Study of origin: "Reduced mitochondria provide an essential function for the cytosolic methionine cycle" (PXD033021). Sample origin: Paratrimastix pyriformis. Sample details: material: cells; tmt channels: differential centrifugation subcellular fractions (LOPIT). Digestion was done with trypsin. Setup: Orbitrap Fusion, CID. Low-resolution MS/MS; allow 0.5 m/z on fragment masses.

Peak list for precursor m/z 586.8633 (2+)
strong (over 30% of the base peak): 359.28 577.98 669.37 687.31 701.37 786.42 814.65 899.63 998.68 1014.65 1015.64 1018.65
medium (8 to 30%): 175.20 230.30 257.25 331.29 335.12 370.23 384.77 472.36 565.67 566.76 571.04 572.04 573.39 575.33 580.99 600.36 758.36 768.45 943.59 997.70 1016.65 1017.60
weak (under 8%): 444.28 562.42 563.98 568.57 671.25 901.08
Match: [TMT6plex]-EIQSVIVR, probability 0.99
PTMs: a TMT 6/10/11-plex tag on the N-terminus
Elemental formula: C49[13C]4H94N13[15N]O15
Theoretical neutral mass: 1171.7128 Da
Backbone bonds with an ion: 7 of 7
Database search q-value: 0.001
From protein: beta-N-acetylhexosaminidase (PAPYR_883, A0ABQ8UT37)
Protein's organism: Paratrimastix pyriformis
Measured neutral mass: 1171.712 Da
Stretches of unproven order: none
Annotation: {"175.20": "y1", "257.25": "y2-NH3", "331.29": "a1", "359.28": "b1", "370.23": "y3-NH3", "444.28": "a2", "472.36": "b2", "573.39": "y5", "577.98": "prec-H2O^2", "600.36": "b3", "669.37": "b4-H2O", "687.31": "b4", "701.37": "y6", "768.45": "b5-H2O", "786.42": "b5", "814.65": "y7", "899.63": "b6", "998.68": "b7"}